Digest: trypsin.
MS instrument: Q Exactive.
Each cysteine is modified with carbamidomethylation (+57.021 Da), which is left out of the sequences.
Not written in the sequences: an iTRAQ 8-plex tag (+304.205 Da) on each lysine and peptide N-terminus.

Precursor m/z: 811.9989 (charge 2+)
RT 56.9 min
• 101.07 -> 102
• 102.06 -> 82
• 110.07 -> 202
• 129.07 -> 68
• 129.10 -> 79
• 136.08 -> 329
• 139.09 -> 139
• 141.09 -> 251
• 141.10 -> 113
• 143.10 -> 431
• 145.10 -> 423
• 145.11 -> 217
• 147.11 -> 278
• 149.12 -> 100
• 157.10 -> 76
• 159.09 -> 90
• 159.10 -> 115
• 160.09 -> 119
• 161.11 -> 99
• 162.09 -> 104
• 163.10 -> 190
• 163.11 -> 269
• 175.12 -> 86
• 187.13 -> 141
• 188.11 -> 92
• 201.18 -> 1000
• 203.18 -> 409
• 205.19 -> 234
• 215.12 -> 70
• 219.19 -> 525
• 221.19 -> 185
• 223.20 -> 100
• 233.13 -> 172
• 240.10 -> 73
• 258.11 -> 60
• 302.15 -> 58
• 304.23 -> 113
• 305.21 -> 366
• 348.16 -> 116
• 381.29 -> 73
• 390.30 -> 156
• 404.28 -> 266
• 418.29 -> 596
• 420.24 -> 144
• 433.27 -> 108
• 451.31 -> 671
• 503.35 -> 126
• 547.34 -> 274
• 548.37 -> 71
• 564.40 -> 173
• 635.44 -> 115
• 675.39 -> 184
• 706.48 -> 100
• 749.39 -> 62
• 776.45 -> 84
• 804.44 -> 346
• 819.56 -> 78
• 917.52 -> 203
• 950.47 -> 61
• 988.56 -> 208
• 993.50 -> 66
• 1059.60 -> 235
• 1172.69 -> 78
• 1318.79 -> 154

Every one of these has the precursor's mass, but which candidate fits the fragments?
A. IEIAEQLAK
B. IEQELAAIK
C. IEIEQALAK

(B)
How many b and y ions match? 6 for A, 13 for B and 8 for C.

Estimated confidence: very strong, 99%
Ions assigned: 101.07 [imm Q], 102.06 [imm E], 390.30 [a1], 418.29 [b1], 451.31 [y1], 547.34 [b2], 564.40 [y2], 635.44 [y3], 675.39 [b3], 706.48 [y4], 776.45 [a4], 804.44 [b4], 819.56 [y5], 917.52 [b5], 988.56 [b6], 1059.60 [b7], 1172.69 [b8]